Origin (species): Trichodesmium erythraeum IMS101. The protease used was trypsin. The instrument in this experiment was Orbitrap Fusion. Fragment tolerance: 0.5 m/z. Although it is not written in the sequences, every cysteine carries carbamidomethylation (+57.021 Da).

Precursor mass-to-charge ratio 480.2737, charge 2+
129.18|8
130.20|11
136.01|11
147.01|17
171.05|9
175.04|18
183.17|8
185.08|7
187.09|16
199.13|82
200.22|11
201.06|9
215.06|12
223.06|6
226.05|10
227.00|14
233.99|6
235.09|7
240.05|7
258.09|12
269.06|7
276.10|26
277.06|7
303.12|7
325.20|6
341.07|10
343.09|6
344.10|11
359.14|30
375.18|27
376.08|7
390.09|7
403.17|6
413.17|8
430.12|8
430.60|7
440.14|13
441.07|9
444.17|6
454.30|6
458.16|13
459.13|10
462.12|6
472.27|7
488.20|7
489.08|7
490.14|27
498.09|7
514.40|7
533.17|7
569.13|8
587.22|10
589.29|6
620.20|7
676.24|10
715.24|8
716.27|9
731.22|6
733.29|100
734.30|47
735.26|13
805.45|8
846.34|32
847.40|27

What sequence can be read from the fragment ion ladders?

The neutral mass is 958.533 Da for the 2+ precursor at m/z 480.2737.

The y ions, taken from the C-terminus, build up from water plus a proton (19.018):
y1 147.01: +127.99 = K/Q
y2 276.10: +129.09 = E
y3 375.18: +99.08 = V
y4 490.14: +114.96 = D
y5 589.29: +99.15 = V
y6 676.24: +86.95 = S
y7 733.29: +57.05 = G
y8 846.34: +113.05 = L/I
What remains between the final y ion and the whole peptide (MH+)? 113.20 = L/I

Matched to LLGSVDVEK, 958.534 Da calc. The steps do not tell L from I or K from Q, so the letters chosen there are not shown by the ladders.

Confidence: firm, 99%
Annotated peaks: 147.01 y1 | 199.13 a2 | 227.00 b2 | 258.09 y2-H2O | 276.10 y2 | 343.09 a4 | 375.18 y3 | 376.08 y3 isotope | 490.14 y4 | 589.29 y5 | 676.24 y6 | 715.24 y7-H2O | 716.27 y7-NH3 | 733.29 y7 | 734.30 y7 isotope | 846.34 y8